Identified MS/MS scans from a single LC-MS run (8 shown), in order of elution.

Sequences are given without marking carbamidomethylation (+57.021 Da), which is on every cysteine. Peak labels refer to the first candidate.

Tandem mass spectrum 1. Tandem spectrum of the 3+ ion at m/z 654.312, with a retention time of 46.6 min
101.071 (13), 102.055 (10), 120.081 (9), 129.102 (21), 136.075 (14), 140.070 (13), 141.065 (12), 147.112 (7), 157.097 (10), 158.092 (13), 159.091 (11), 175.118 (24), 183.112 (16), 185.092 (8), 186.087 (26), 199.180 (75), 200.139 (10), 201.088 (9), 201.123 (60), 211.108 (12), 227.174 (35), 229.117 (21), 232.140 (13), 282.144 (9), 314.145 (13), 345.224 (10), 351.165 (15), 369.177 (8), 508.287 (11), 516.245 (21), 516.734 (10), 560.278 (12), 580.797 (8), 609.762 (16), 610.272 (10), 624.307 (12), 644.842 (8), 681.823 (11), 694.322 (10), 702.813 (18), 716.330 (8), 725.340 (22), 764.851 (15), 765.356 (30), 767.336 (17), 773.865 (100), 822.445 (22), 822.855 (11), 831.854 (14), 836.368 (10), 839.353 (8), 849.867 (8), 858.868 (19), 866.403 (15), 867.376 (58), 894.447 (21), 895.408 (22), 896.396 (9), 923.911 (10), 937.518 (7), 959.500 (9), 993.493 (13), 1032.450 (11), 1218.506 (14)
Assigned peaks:
175.12	y1 +R
232.14	y2 +G
345.22	y3 +L
508.29	y4 +Y
822.45	y7 +SNL
959.50	y8 +H
580.80	y10^2 +NS
624.31	y11^2 +S
681.82	y12^2 +D
725.34	y13^2 +S
773.87	y14^2 +P
866.40	y16^2 +AN
229.12	b2 +EV
158.09	y1-17
716.33	y13-18^2
764.85	y14-18^2
765.36	y14-17^2
211.11	b2-18
282.14	b3-18
102.06	a1
201.12	a2
157.10	internal-PS-28
185.09	internal-PS
186.09	internal-AN
136.08	immonium Y
First choice: EVANPSDSNSHSNLYLGR isolated at M+1
Confidence: 99%
Mods: none; Molecular formula: C81H126N26O31; Matched intensity: 44%

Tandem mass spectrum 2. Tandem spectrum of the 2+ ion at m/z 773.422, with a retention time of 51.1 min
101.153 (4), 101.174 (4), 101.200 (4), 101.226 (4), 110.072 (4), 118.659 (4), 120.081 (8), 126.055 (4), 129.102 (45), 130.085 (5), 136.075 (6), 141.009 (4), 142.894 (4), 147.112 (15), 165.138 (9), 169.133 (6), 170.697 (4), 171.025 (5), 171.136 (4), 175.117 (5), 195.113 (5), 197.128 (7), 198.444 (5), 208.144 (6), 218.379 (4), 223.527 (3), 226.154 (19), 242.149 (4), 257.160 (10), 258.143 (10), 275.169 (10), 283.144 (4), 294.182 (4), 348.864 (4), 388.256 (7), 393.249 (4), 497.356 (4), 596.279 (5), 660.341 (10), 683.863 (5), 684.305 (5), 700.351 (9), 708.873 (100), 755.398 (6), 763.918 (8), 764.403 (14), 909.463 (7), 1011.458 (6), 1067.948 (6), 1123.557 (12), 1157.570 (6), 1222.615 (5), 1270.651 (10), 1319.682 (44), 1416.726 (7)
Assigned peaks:
147.11	y1 +K
275.17	y2 +Q
388.26	y3 +L
909.46	y8
1123.56	y10 +VD
1222.62	y11 +V
1319.68	y12 +P
660.34	y12^2
1416.73	y13 +P
708.87	y13^2
226.15	b2 +KP
1157.57	b11
1270.65	b12 +L
129.10	y1-18
130.09	y1-17
257.16	y2-18
258.14	y2-17
700.35	y13-17^2
208.14	b2-18
763.92	p-18^2
764.40	p-17^2
169.13	internal-PV-28
195.11	internal-PP
197.13	internal-PV
242.15	internal-LQ
393.25	internal-PPVV
First choice: KPPVVDTTMSTLQK isolated at M+1
Confidence: 99%
Mods: none; Molecular formula: C67H117N17O22S; Matched intensity: 74%

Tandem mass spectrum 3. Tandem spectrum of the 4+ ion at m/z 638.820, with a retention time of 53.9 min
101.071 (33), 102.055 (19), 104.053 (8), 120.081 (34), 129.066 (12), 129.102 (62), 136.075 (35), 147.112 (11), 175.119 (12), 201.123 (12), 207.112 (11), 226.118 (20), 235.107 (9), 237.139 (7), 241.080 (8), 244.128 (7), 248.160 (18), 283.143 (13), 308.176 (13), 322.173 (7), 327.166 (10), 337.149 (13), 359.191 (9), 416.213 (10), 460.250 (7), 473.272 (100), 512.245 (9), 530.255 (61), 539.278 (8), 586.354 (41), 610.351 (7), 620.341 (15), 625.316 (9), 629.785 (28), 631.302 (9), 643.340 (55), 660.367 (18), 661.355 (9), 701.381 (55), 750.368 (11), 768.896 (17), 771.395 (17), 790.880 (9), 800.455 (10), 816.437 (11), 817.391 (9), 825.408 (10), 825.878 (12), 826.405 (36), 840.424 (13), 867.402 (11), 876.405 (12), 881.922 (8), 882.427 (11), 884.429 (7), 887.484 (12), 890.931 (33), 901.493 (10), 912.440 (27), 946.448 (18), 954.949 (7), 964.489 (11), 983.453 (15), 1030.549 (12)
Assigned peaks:
147.11	y1 +K
248.16	y2 +T
473.27	y4 +PQ
237.14	y4^2
586.35	y5 +L
701.38	y6 +D
800.46	y7 +V
901.49	y8 +T
661.36	y11^2 +YKE
768.90	y13^2 +SQ
826.41	y14^2 +D
890.93	y15^2 +E
416.21	b4
530.26	b6 +GG
643.34	b7 +L
322.17	b7^2
771.40	b8 +Q
825.88	b15^2
876.41	b16^2 +T
983.45	b18^2 +VD
129.10	y1-18
359.19	y3-17
881.92	y15-18^2
946.45	y16-17^2
512.25	b6-18
882.43	b9-18
867.40	b16-18^2
201.12	internal-TV
226.12	internal-PQ
327.17	internal-PQT
101.07	immonium Q
102.06	immonium E
136.08	immonium Y
First choice: KSAEGGLQEDSQYKETVDLPQTK isolated at M+1
Confidence: 99%
Mods: none; Molecular formula: C108H175N29O42; Matched intensity: 68%

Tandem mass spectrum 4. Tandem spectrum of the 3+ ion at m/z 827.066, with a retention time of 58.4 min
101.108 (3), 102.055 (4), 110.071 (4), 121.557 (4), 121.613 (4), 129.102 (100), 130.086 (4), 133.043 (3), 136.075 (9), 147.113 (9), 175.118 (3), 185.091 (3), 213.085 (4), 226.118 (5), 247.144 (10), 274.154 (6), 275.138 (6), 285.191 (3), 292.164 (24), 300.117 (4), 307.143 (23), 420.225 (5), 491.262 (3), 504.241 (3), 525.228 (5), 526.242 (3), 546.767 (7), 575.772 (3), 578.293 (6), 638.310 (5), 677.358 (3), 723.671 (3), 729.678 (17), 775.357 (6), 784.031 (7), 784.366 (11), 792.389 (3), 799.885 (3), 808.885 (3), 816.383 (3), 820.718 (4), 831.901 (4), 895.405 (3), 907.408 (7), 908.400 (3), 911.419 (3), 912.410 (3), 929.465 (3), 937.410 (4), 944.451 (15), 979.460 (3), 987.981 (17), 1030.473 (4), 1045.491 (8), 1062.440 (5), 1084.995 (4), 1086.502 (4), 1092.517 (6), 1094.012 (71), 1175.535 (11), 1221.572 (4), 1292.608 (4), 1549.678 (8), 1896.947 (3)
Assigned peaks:
147.11	y1 +K
307.14	y2 +C
420.23	y3 +I
491.26	y4 +A
578.29	y5 +S
677.36	y6 +V
792.39	y7 +D
907.41	y8 +D
1092.52	y10 +GK
546.77	y10^2
1221.57	y11 +E
1292.61	y12 +A
775.36	y15^2 +GEA
831.90	y16^2 +I
944.45	y18^2 +PQ
987.98	y19^2 +S
1045.49	y20^2 +D
1094.01	y21^2 +P
729.68	y21^3
1175.54	y22^2 +Y
784.03	y22^3
292.16	b2 +KY
504.24	b4 +PD
816.38	b7 +SPQ
929.47	b8 +I
129.10	y1-18
130.09	y1-17
979.46	y19-17^2
1085.00	y21-18^2
274.15	b2-18
275.14	b2-17
101.11	a1
820.72	p-18^3
185.09	internal-SP
213.09	internal-PD
226.12	internal-PQ
300.12	internal-PDS
525.23	internal-PDSPQ
638.31	internal-PDSPQI
102.06	immonium E
133.04	immonium C(cam)
136.08	immonium Y
784.37	y22^3+i
First choice: KYPDSPQIGEAAEGKDDVSAICK isolated at M+1
Confidence: 99%
Mods: only the fixed ones; Molecular formula: C105H168N28O39S; Matched intensity: 84%

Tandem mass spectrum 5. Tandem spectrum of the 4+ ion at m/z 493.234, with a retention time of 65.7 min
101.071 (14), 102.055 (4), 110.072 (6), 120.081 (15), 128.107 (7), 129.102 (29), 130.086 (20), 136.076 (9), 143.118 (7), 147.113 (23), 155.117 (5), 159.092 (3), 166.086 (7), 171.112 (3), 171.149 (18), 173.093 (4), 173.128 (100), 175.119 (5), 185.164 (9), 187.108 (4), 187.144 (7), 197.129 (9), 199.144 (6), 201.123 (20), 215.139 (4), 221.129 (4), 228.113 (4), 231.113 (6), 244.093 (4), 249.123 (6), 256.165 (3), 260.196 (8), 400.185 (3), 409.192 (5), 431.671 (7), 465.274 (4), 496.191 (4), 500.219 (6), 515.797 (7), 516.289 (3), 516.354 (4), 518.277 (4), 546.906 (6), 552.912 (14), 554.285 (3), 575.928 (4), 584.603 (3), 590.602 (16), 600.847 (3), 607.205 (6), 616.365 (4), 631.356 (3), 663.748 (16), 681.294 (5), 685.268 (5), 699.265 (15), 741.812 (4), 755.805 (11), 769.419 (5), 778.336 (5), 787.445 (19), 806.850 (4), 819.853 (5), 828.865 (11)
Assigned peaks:
147.11	y1 +K
260.20	y2 +L
187.14	y3^2 +L
616.37	y6 +GDA
681.29	y13^2
500.22	y14^3 +H
778.34	y15^2 +G
828.87	y16^2 +T
552.91	y16^3
590.60	y17^3 +I
201.12	b2 +TV
129.10	y1-18
130.09	y1-17
819.85	y16-18^2
173.13	a2
173.09	internal-AT
197.13	internal-IT-18
215.14	internal-IT
244.09	internal-GDA
102.06	immonium E
110.07	immonium H
136.08	immonium Y
First choice: TVITGHATAGDEYGDALLK with a calcium ion in place of two protons (+37.947 Da) (unlocalised)
Confidence: 90%

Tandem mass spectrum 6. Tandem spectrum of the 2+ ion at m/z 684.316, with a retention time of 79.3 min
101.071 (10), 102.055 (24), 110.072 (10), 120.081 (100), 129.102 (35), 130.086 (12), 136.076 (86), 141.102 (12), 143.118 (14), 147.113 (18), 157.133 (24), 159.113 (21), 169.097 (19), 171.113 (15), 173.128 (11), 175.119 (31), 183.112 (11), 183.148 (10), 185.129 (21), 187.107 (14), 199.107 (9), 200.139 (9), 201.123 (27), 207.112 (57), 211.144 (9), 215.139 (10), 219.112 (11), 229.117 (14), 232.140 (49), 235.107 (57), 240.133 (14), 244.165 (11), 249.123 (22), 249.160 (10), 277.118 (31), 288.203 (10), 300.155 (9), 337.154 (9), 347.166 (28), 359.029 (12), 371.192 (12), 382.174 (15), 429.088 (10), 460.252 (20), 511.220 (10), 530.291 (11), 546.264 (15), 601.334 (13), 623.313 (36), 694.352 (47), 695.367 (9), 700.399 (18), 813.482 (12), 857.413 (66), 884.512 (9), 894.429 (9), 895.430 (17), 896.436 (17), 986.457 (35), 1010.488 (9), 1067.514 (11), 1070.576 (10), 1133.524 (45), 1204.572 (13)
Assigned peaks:
175.12	y1 +R
232.14	y2 +G
347.17	y3 +N(deam)
460.25	y4 +L
623.31	y5 +Y
694.35	y6 +A
857.41	y7 +Y
986.46	y8 +E
1133.52	y9 +F
235.11	b2 +YA
382.17	b3 +F
511.22	b4 +E
207.11	a2
201.12	internal-LN(deam)-28
219.11	internal-AF
229.12	internal-LN(deam)
249.12	internal-FE-28
277.12	internal-FE
102.06	immonium E
120.08	immonium F
136.08	immonium Y
First choice: YAFEYAYLN(deam)GR
Confidence: 99%
Mods: deamidation on N9; Molecular formula: C65H86N14O19; Matched intensity: 59%

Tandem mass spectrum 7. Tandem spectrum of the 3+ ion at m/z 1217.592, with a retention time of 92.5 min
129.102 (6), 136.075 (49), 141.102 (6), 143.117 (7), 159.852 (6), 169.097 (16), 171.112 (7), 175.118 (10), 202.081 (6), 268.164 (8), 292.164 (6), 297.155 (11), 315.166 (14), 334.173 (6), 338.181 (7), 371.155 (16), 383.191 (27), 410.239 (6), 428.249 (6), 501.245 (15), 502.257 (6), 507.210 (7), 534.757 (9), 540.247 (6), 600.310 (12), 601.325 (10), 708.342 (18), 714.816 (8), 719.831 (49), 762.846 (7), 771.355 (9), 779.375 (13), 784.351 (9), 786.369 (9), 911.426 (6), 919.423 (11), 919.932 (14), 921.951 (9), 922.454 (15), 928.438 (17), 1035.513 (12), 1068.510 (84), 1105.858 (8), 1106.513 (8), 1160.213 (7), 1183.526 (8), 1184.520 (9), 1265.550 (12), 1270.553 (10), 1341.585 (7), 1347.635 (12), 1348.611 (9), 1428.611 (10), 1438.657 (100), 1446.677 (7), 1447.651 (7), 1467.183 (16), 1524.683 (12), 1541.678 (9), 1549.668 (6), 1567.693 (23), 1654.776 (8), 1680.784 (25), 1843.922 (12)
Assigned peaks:
175.12	y1 +R
338.18	y2 +Y
501.25	y3 +Y
600.31	y4 +V
786.37	y6 +GE
1068.51	y9 +PNA
534.76	y9^2
1183.53	y10 +D
1270.55	y11 +S
1341.59	y12 +A
1438.66	y13 +P
719.83	y13^2
1567.69	y14 +E
784.35	y14^2
1680.78	y15 +L
297.16	b5^2
1035.51	b9
1265.55	b11 +DD
1428.61	b12 +Y
714.82	b12^2
771.36	b13^2 +L
1654.78	b14 +I
928.44	b16^2 +NS
1549.67	y14-18
169.10	b2-18
919.42	b8-17
1524.68	b13-17
762.85	b13-17^2
919.93	b16-17^2
202.08	internal-NS
292.16	internal-YK
315.17	internal-TNV
371.16	internal-PASD
428.25	internal-LINS
507.21	internal-DDYL
136.08	immonium Y
1184.52	y10+i
First choice: SVYKDQTNVDDYLINSILEPASDPNAGEVYYR isolated at M+2
Confidence: 90%
Mods: none; Molecular formula: C161H242N40O57; Matched intensity: 72%

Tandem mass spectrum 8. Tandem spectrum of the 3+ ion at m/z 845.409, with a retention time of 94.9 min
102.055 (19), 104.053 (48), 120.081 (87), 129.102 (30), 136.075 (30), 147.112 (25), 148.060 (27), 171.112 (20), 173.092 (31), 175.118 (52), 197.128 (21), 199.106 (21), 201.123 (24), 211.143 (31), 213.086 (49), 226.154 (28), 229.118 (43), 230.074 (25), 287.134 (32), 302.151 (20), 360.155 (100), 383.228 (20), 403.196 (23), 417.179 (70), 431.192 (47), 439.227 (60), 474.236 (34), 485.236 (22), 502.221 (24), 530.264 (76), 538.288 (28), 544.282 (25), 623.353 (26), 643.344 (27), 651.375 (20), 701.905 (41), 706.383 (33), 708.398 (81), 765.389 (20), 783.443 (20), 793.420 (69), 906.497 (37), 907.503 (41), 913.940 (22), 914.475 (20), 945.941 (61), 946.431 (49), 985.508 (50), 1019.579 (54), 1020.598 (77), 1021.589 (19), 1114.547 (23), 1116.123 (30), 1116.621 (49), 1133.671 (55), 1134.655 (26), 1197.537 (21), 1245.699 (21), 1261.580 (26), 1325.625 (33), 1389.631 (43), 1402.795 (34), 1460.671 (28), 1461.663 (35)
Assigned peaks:
175.12	y1 +R
439.23	y3 +TY
538.29	y4 +V
651.38	y5 +L
708.40	y6 +G
985.51	y8 +NY
1114.55	y9 +E
1261.58	y10 +M(ox)
1389.63	y12 +GA
1460.67	y13 +A
945.94	y17^2
229.12	b2 +LD
360.16	b3 +M
530.26	b5 +VA
643.34	b6 +I
201.12	a2
302.15	internal-MVA
417.18	internal-DMVA
431.19	internal-PDFA
102.06	immonium E
104.05	immonium M
120.08	immonium F
136.08	immonium Y
1461.66	y13+i
First choice: LDMVAIPDFAAGAM(ox)ENYGLVTYR isolated at M+1
Confidence: 99%
Mods: oxidation on M14; Molecular formula: C113H173N27O35S2; Matched intensity: 46%

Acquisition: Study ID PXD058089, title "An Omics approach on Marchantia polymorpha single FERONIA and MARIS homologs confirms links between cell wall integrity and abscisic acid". Sampled organism(s): Marchantia polymorpha. Sample details: run type: fraction series; material: thallus with rhizoids; pooled conditions: Tak-1, Tak-2, Mpfer-1, Mpmri-1; extract: strong cation exchange fractionation; fraction: SCX fraction 7. The proteins underwent trypsin digestion. Acquisition details: instrument Q Exactive Plus, fragmentation HCD.